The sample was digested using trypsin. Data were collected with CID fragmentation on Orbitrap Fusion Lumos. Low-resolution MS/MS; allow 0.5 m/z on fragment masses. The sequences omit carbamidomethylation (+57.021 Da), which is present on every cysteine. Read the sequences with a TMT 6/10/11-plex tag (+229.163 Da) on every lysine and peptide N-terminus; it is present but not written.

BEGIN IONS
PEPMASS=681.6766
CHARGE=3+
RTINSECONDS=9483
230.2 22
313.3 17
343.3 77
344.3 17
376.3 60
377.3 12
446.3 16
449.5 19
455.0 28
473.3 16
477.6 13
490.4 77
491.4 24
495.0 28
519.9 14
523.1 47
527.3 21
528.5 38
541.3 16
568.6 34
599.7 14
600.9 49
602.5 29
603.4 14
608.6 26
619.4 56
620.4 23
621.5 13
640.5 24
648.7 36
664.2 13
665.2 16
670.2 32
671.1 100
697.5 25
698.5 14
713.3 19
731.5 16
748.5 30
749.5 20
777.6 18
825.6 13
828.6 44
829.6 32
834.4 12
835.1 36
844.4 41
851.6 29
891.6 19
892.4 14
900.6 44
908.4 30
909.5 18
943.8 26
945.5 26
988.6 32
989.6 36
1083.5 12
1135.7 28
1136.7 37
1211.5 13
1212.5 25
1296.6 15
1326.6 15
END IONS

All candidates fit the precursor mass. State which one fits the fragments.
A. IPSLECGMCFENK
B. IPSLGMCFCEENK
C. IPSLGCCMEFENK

(B)
Number of matched b and y ions: 6 for A, 15 for B and 7 for C.

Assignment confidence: high, 99%
Marked peaks:
- b1, 343.3
- y1, 376.3
- y1 iso1, 377.3
- y5++, 455.0
- y2-NH3, 473.3
- y2, 490.4
- y2 iso1, 491.4
- b7++, 495.0
- b3, 527.3
- y6++, 528.5
- b8++, 568.6
- y7++, 608.6
- y3, 619.4
- y3 iso1, 620.4
- b4, 640.5
- b9++, 648.7
- b5, 697.5
- b5 iso1, 698.5
- y4-NH3, 731.5
- y4, 748.5
- b11++, 777.6
- b12-H2O++, 825.6
- b6, 828.6
- b12++, 834.4
- y5, 908.4
- y5 iso1, 909.5
- b7, 988.6
- b8, 1135.7